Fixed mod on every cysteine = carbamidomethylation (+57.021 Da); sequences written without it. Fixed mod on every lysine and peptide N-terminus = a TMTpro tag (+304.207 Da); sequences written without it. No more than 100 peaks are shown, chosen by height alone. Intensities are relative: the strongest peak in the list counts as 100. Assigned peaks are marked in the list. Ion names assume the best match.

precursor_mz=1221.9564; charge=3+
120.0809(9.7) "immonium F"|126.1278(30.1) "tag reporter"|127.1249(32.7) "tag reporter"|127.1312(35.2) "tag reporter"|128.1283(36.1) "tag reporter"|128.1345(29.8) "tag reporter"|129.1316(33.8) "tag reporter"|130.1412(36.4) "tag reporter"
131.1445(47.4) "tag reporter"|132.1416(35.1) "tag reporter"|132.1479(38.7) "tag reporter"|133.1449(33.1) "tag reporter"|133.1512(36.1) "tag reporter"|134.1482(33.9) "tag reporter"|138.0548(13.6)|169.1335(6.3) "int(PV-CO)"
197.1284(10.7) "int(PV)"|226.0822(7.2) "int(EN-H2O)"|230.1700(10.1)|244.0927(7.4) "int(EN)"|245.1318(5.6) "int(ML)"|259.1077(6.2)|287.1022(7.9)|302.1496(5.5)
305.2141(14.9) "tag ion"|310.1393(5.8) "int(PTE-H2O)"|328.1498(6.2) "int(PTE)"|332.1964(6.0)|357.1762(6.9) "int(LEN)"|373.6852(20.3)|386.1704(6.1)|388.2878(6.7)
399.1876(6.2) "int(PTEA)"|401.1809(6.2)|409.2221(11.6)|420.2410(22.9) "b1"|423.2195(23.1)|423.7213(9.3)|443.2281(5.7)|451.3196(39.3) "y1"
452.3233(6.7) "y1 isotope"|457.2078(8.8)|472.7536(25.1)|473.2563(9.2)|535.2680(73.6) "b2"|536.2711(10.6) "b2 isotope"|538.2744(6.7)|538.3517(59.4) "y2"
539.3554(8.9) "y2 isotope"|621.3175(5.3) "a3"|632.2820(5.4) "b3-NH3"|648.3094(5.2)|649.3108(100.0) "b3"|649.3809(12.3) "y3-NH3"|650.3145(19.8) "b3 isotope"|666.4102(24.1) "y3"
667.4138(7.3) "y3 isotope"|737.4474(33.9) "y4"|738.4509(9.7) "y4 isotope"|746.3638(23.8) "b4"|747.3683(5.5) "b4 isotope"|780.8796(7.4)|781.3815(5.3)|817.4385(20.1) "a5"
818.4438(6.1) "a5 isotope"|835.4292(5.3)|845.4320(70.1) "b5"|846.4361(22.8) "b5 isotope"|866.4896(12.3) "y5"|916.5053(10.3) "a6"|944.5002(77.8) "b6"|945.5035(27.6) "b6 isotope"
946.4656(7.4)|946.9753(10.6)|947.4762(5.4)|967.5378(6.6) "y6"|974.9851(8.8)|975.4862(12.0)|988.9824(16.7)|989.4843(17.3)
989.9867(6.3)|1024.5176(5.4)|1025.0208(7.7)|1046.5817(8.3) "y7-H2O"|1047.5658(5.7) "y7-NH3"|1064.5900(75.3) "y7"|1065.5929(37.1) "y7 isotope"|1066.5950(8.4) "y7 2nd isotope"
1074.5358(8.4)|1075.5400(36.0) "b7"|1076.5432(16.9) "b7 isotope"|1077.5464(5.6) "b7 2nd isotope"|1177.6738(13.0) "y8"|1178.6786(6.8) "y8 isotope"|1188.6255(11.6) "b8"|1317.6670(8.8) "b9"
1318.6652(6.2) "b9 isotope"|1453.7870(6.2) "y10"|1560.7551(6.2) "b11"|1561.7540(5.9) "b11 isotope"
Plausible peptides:
- DDNPVVMLENELM(+15.99)YGVAFELPTEAQSK, confident, 99%
Mods: oxidation on M13
Elemental formula: C149[13C]14H257N33[15N]4O53S2
Monoisotopic mass: 3662.8345 Da
Explained intensity: 83%
From protein: Pyruvate dehydrogenase E1 component subunit beta, mitochondrial (Pdhb, P49432)
Position in protein: 193-219
Precursor neutral mass: 3662.847 Da
Residues whose order the peaks leave open: N10-E11, L12-A17, F18-E19

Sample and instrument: In terms of species, the sample is from Rattus norvegicus. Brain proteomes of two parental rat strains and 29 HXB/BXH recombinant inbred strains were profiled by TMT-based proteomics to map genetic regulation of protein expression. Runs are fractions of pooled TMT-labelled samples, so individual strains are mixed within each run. Recorded for this sample: material: whole brain. Digestion: trypsin. Note that the data were acquired on Orbitrap Fusion with HCD fragmentation.